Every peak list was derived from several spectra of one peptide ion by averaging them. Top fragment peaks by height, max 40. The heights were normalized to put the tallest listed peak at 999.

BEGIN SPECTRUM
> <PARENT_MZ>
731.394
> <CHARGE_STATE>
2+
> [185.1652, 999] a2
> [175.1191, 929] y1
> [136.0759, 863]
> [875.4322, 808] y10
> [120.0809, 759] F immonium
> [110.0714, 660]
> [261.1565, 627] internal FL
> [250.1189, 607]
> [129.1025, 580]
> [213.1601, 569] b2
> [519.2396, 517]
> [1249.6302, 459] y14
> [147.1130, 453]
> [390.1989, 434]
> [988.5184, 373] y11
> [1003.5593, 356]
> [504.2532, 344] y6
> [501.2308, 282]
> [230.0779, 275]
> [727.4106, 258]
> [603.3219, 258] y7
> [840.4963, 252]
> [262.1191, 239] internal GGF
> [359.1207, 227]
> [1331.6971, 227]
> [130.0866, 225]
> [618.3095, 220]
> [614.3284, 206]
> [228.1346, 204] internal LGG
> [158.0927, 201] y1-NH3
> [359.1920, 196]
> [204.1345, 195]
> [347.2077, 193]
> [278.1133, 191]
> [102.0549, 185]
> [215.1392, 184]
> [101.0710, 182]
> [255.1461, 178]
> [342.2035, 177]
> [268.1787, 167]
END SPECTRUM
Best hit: VLGGFLGNTVGGGTGR
Chance of being right: 90%
Modifications: none; Theoretical neutral mass: 1460.7736 Da; Share of listed intensity explained: 44%; Bond coverage: 6 of 15; Order not shown by the fragments: V1-L2, G3-F5, G7-T9, G11-G15

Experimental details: Taxonomy: Escherichia coli. Ions fragmented via HCD.